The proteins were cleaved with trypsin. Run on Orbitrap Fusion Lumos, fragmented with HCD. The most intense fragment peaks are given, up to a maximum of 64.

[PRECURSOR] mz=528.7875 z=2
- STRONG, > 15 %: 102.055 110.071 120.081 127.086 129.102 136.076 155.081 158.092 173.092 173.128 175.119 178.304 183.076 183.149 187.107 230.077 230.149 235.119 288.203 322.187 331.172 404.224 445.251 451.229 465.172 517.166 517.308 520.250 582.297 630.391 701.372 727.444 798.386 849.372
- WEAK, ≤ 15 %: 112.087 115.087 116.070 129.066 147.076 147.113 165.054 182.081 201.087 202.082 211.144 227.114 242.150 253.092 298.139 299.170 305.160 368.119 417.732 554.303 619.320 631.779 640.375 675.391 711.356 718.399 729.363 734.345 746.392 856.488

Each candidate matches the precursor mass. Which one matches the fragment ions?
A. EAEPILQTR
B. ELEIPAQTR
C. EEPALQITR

A. A count of matched b and y ions gives 7 for A, 2 for B and 3 for C.

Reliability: 0.99
Interpreted peaks: 102.055: a(1), 112.087: R-NH3 immonium, 158.092: y(1)-NH3, 173.092: a(2), 175.119: y(1), 183.076: b(2)-H2O, 201.087: b(2), 298.139: int AEP, 404.224: y(3), 517.308: y(4), 630.391: y(5), 727.444: y(6), 856.488: y(7)